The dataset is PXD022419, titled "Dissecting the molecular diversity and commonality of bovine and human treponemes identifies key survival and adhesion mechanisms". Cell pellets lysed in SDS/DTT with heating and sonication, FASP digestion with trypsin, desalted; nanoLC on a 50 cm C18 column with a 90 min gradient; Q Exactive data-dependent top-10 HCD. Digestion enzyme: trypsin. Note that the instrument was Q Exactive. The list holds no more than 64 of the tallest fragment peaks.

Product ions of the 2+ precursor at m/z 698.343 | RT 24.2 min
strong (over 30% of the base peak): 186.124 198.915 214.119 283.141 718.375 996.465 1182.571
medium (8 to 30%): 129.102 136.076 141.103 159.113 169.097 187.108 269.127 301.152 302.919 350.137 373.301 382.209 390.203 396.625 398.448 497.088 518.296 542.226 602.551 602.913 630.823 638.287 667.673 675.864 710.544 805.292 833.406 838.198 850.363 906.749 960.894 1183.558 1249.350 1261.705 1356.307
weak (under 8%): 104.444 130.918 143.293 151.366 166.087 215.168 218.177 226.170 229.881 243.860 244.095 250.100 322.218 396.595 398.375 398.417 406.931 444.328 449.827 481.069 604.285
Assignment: NVSVYDAEKNEK
Chance of being right: 0.99
Modifications: none
Formula: C59H94N16O23
Theoretical neutral mass: 1394.6678 Da
Explained intensity: 54%
Neutral mass: 1394.671 Da
Order taken from the database: N1-V2, A7-E8, N10-K12
Annotated peaks: y1-H2O (129.102), imm(Y) (136.076), internal-VS-CO (159.113), internal-VS-H2O (169.097), a2 (186.124), internal-VS (187.108), b2 (214.119), internal-NE (244.095), b3-H2O (283.141), b3 (301.152), internal-YDA (350.137), b4-H2O (382.209), y3 (390.203), y4 (518.296), y6 (718.375), y7 (833.406), y8 (996.465), y10 (1182.571)